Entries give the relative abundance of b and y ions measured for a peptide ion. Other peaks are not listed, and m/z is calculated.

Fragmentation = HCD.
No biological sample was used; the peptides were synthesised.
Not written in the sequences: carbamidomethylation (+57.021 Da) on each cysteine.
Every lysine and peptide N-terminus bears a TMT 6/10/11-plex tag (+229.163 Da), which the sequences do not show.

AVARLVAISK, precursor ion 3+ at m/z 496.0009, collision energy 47
301.2073 : 56 "b1"
314.2106 : 46 "b4^2"
370.7527 : 6 "b5^2"
376.2757 : 36 "y1"
400.2757 : 77 "b2"
420.2869 : 11 "b6^2"
455.8054 : 12 "b7^2"
463.3078 : 100 "y2"
471.3128 : 44 "b3"
508.3449 : 1 "y7^2"
512.3475 : 5 "b8^2"
543.8635 : 2 "y8^2"
555.8635 : 4 "b9^2"
576.3918 : 30 "y3"
593.3976 : 6 "y9^2"
627.4139 : 4 "b4"
647.4290 : 39 "y4"
740.4980 : 2 "b5"
746.4974 : 12 "y5"
839.5665 : 5 "b6"
859.5814 : 5 "y6"
910.6036 : 4 "b7"

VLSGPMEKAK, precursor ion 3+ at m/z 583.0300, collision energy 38
329.2386 : 84 "b1"
376.2757 : 46 "y1"
402.7890 : 36 "y3^2"
442.3227 : 44 "b2"
447.3128 : 33 "y2"
467.3103 : 11 "y4^2"
529.3547 : 22 "b3"
581.3569 : 38 "y6^2"
586.3762 : 28 "b4"
609.8677 : 40 "y7^2"
650.8886 : 13 "b8^2"
653.3837 : 79 "y8^2"
686.4072 : 11 "b9^2"
709.9257 : 100 "y9^2"
804.5707 : 6 "y3"
814.4694 : 6 "b6"
933.6133 : 4 "y4"
943.5120 : 9 "b7"
1064.6538 : 4 "y5"
1161.7065 : 6 "y6"
1305.7601 : 5 "y8"

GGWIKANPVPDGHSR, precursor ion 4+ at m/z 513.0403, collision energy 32
175.1190 : 2 "y1"
334.6592 : 9 "y6^2"
456.2314 : 17 "y4"
500.8208 : 37 "b5^2"
530.2924 : 10 "b3"
536.3394 : 27 "b6^2"
571.2583 : 3 "y5"
593.3608 : 100 "b7^2"
641.8873 : 2 "b8^2"
668.3110 : 66 "y6"
691.4214 : 5 "b9^2"

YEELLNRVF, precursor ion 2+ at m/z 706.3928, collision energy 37
166.0863 : 11 "y1"
265.1547 : 13 "y2"
393.2336 : 21 "b1"
421.2558 : 11 "y3"
522.2761 : 28 "b2"
535.2987 : 8 "y4"
574.3191 : 78 "b7^2"
623.8533 : 20 "b8^2"
648.3828 : 13 "y5"
651.3187 : 86 "b3"
761.4669 : 35 "y6"
764.4028 : 100 "b4"
877.4869 : 64 "b5"
890.5094 : 34 "y7"
991.5298 : 30 "b6"
1019.5520 : 34 "y8"